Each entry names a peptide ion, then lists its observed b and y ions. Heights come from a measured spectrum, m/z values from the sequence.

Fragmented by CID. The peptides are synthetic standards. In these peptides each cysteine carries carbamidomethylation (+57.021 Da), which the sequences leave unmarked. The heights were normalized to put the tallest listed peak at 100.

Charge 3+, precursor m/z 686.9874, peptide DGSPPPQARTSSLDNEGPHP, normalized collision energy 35
1181.555|1 "b12"
1153.512|1 "y11"
1094.522|1 "b11"
1052.464|1 "y10"
1007.490|1 "b10"
972.464|5 "y19(2+)"
972.446|5 "b19(2+)"
965.432|4 "y9"
943.953|2 "y18(2+)"
906.443|2 "b9"
903.916|1 "b18(2+)"
900.437|100 "y17(2+)"
878.400|5 "y8"
855.390|3 "b17(2+)"
851.911|32 "y16(2+)"
826.879|5 "b16(2+)"
803.384|13 "y15(2+)"
765.316|7 "y7"
762.358|2 "b15(2+)"
750.342|2 "b8"
705.336|3 "b14(2+)"
690.829|1 "y13(2+)"
655.310|12 "y12(2+)"
650.289|9 "y6"
647.823|36 "b13(2+)"
591.281|4 "b12(2+)"
577.260|3 "y11(2+)"
551.246|2 "b6"
547.765|2 "b11(2+)"
536.246|4 "y5"
504.249|2 "b10(2+)"
483.220|5 "y9(2+)"
454.193|2 "b5"
407.204|5 "y4"
383.162|1 "y7(2+)"
357.140|1 "b4"
350.182|1 "y3"
260.088|5 "b3"
253.130|1 "y2"

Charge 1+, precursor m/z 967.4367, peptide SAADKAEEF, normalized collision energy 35
880.405|1 "y8"
809.368|14 "y7"
802.358|100 "b8"
738.330|15 "y6"
673.315|43 "b7"
623.304|17 "y5"
544.273|35 "b6"
495.209|1 "y4"
473.235|16 "b5"
424.171|1 "y3"
345.140|8 "b4"
295.129|1 "y2"

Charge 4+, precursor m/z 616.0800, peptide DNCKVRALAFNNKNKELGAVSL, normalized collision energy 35
1403.685|1 "b12"
1289.642|1 "b11"
1286.706|3 "y12"
1175.599|3 "b10"
1173.639|1 "y21(2+)"
1172.663|1 "y11"
1165.605|1 "b21(2+)"
1116.618|3 "y20(2+)"
1072.555|5 "b19(2+)"
1058.620|2 "y10"
1036.602|4 "y19(2+)"
1028.531|6 "b9"
1008.526|8 "b17(2+)"
972.555|1 "y18(2+)"
957.493|5 "b8"
951.984|8 "b16(2+)"
930.525|21 "y9"
887.462|6 "b15(2+)"
844.970|5 "y16(2+)"
844.409|1 "b7"
823.415|9 "b14(2+)"
816.483|11 "y8"
809.452|8 "y15(2+)"
773.372|7 "b6"
766.394|42 "b13(2+)"
752.910|18 "y14(2+)"
744.748|100 "y20(3+)"
717.391|10 "y13(2+)"
715.372|78 "b19(3+)"
702.346|38 "b12(2+)"
691.693|42 "b18(3+)"
688.388|5 "y7"
672.686|75 "b17(3+)"
648.706|16 "y18(3+)"
645.325|27 "b11(2+)"
643.857|7 "y12(2+)"
634.992|34 "b16(3+)"
617.271|1 "b5"
615.683|1 "y17(3+)"
591.977|10 "b15(3+)"
588.303|70 "b10(2+)"
563.649|7 "y16(3+)"
559.345|21 "y6"
549.279|14 "b14(3+)"
529.814|10 "y10(2+)"
518.203|9 "b4"
514.769|21 "b9(2+)"
511.265|7 "b13(3+)"
479.250|12 "b8(2+)"
478.596|1 "y13(3+)"
468.566|4 "b12(3+)"
446.261|3 "y5"
430.552|2 "b11(3+)"
429.574|2 "y12(3+)"
422.708|2 "b7(2+)"
408.745|1 "y8(2+)"
392.538|1 "b10(3+)"
391.559|2 "y11(3+)"
390.108|6 "b3"
389.239|2 "y4"
387.190|5 "b6(2+)"
353.545|3 "y10(3+)"
343.515|2 "b9(3+)"
318.202|6 "y3"
309.139|1 "b5(2+)"
282.141|2 "b7(3+)"
258.462|1 "b6(3+)"
230.077|4 "b2"
219.134|52 "y2"

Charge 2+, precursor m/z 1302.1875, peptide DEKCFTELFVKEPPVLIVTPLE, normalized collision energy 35
1932.978|8 "b16"
1924.104|2 "y17"
1823.057|3 "y16"
1819.894|7 "b15"
1720.825|1 "b14"
1694.014|9 "y15"
1623.772|4 "b13"
1580.930|18 "y14"
1526.720|36 "b12"
1433.861|21 "y13"
1397.677|14 "b11"
1334.793|27 "y12"
1269.582|39 "b10"
1228.661|24 "b21(2+)"
1206.698|11 "y11"
1180.153|5 "y20(2+)"
1172.119|10 "b20(2+)"
1170.514|18 "b9"
1123.593|100 "b19(2+)"
1077.655|58 "y10"
1073.069|37 "b18(2+)"
1023.534|40 "b17(2+)"
1023.445|40 "b8"
980.603|2 "y9"
966.992|10 "b16(2+)"
962.556|2 "y17(2+)"
910.450|13 "b15(2+)"
910.361|13 "b7"
883.550|1 "y8"
847.511|1 "y15(2+)"
812.390|1 "b13(2+)"
784.482|4 "y7"
781.319|5 "b6"
717.434|1 "y13(2+)"
699.342|1 "b11(2+)"
680.271|2 "b5"
671.397|2 "y6"
558.313|1 "y5"
533.202|3 "b4"
459.245|9 "y4"
373.172|1 "b3"

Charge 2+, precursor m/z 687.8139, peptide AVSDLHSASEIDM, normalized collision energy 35
1225.570|16 "b12"
1204.515|10 "y11"
1117.483|2 "y10"
1110.543|100 "b11"
1002.456|3 "y9"
997.458|53 "b10"
889.372|4 "y8"
868.416|12 "b9"
781.384|20 "b8"
752.313|3 "y7"
710.347|2 "b7"
665.281|4 "y6"
652.295|14 "y12(2+)"
623.315|7 "b6"
613.288|77 "b12(2+)"
602.761|7 "y11(2+)"
594.244|12 "y5"
555.775|16 "b11(2+)"
507.212|6 "y4"
501.732|1 "y9(2+)"
499.233|16 "b10(2+)"
486.256|3 "b5"
445.190|4 "y8(2+)"
391.196|1 "b8(2+)"
378.169|12 "y3"
373.172|2 "b4"
312.161|1 "b6(2+)"
265.085|39 "y2"
258.145|1 "b3"

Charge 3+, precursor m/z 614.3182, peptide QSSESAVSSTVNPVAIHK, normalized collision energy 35
1557.776|1 "b16"
1444.691|1 "b15"
1177.533|2 "b12"
1152.637|3 "y11"
1065.605|3 "y10"
1063.490|2 "b11"
978.573|6 "y9"
964.422|1 "b10"
877.525|19 "y8"
863.374|3 "b9"
856.944|6 "y17(2+)"
847.921|10 "b17(2+)"
813.428|70 "y16(2+)"
778.457|76 "y7"
776.342|2 "b8"
769.912|11 "y15(2+)"
705.391|100 "y14(2+)"
689.310|7 "b7"
664.414|63 "y6"
661.875|62 "y13(2+)"
626.356|56 "y12(2+)"
590.242|3 "b6"
576.822|91 "y11(2+)"
567.361|21 "y5"
533.306|25 "y10(2+)"
519.205|3 "b5"
489.790|12 "y9(2+)"
468.293|14 "y4"
439.266|8 "y8(2+)"
432.173|2 "b4"
397.256|17 "y3"
389.732|20 "y7(2+)"
332.711|12 "y6(2+)"
303.130|1 "b3"
284.184|18 "y5(2+)"
284.172|18 "y2"
216.098|2 "b2"
199.132|6 "y3(2+)"

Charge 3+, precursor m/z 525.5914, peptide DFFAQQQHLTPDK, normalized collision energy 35
1216.575|1 "b10"
1115.527|1 "b9"
1094.559|1 "y9"
1002.443|1 "b8"
966.500|1 "y8"
865.384|1 "b7"
838.442|1 "y7"
737.325|1 "b6"
730.370|1 "y12(2+)"
714.831|1 "b12(2+)"
710.383|1 "y6"
657.317|97 "b11(2+)"
656.836|100 "y11(2+)"
609.267|2 "b5"
608.791|1 "b10(2+)"
583.302|38 "y10(2+)"
573.324|1 "y5"
558.267|1 "b9(2+)"
547.783|8 "y9(2+)"
483.754|8 "y8(2+)"
481.208|8 "b4"
460.240|2 "y4"
419.725|1 "y7(2+)"
410.171|9 "b3"
359.193|2 "y3"
355.695|1 "y6(2+)"
287.166|1 "y5(2+)"
263.103|18 "b2"
262.140|1 "y2"
180.100|1 "y3(2+)"
147.113|1 "y1"

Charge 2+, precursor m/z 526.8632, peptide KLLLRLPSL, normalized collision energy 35
924.624|68 "y8"
921.624|1 "b8"
834.592|1 "b7"
811.540|100 "y7"
737.540|19 "b6"
698.456|39 "y6"
624.456|8 "b5"
585.372|19 "y5"
468.354|7 "b4"
462.816|2 "y8(2+)"
461.316|26 "b8(2+)"
429.271|7 "y4"
417.800|6 "b7(2+)"
406.274|2 "y7(2+)"
369.273|1 "b6(2+)"
355.270|5 "b3"
316.187|15 "y3"
312.731|1 "b5(2+)"
293.190|1 "y5(2+)"
242.186|7 "b2"
219.134|2 "y2"